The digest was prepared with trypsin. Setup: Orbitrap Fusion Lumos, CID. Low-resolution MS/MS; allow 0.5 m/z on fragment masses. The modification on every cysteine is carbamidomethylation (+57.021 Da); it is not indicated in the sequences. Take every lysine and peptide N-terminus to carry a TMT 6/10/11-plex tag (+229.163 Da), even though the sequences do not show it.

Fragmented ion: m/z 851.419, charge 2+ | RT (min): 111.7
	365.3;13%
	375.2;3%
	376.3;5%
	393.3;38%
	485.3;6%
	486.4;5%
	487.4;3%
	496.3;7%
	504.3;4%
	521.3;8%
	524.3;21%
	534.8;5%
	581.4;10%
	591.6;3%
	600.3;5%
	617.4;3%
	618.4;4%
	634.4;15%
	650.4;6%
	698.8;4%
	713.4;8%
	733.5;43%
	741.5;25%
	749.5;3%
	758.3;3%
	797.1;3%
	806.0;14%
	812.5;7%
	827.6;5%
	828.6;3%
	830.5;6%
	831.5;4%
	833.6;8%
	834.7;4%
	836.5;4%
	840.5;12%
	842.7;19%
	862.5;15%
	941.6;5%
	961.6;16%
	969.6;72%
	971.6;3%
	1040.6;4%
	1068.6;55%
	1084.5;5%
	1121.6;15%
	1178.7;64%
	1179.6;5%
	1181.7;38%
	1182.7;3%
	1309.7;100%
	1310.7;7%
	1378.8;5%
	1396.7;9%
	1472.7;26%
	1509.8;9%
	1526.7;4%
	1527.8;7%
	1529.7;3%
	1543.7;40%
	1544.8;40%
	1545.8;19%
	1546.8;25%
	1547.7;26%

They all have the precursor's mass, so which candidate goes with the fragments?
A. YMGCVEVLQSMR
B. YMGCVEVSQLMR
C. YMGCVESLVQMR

A: YMGCVEVLQSMR.

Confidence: 99%
Ion assignments:
365.3	a1
375.2	y3-H2O
376.3	y3-NH3
393.3	y3 or b1
496.3	a2
504.3	y4-NH3
521.3	y4
524.3	b2
581.4	b3
617.4	y5-NH3
634.4	y5
713.4	a4
733.5	y6
741.5	b4
812.5	a5
840.5	b5
842.7	p-H2O^2
862.5	y7
941.6	a6
961.6	y8
969.6	b6
1040.6	a7
1068.6	b7
1121.6	y9
1178.7	y10
1179.6	y10 isotope
1181.7	b8
1182.7	b8 isotope
1309.7	y11
1310.7	y11 isotope
1378.8	b10-H2O
1396.7	b10
1509.8	b11-H2O
1527.8	b11